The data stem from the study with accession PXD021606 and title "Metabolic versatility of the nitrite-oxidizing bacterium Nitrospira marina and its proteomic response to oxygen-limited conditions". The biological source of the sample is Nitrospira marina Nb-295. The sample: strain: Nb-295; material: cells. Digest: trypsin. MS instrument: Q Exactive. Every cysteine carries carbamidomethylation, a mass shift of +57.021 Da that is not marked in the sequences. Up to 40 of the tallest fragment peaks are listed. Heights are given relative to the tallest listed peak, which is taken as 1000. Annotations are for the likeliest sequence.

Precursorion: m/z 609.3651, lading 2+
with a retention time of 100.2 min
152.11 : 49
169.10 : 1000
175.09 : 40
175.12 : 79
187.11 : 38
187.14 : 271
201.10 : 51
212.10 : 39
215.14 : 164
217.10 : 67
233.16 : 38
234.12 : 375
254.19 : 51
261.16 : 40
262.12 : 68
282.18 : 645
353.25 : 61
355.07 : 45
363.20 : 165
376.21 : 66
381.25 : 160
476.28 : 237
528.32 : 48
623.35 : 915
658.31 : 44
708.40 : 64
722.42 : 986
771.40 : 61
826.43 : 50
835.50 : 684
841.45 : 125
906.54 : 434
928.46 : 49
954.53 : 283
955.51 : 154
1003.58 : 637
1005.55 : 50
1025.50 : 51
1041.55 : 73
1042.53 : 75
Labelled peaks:
| m/z | ion |
|---|---|
| 169.10 | int(PA) |
| 175.12 | y1 |
| 187.14 | a2 |
| 215.14 | b2 |
| 233.16 | int(FL-28) |
| 261.16 | int(FL) |
| 282.18 | int(PAI) |
| 363.20 | y3 |
| 381.25 | int(PAIV) |
| 476.28 | y4 |
| 528.32 | int(PAIVF) |
| 623.35 | y5 |
| 722.42 | y6 |
| 835.50 | y7 |
| 906.54 | y8 |
| 1003.58 | y9 |
First choice: LTPAIVFLTSR
Reliability: very high, 99%
Mods: none
Elemental formula: C57H96N14O15
Intensity explained: 76%
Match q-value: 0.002
From protein: Putative Helicase (C-terminal) (NITMOv2_2415, A0A0K2GCZ6)
Location: 19-29
Cleavage: one end was not made by the enzyme
Order not fixed by the main ion series: L1-T2, T9-S10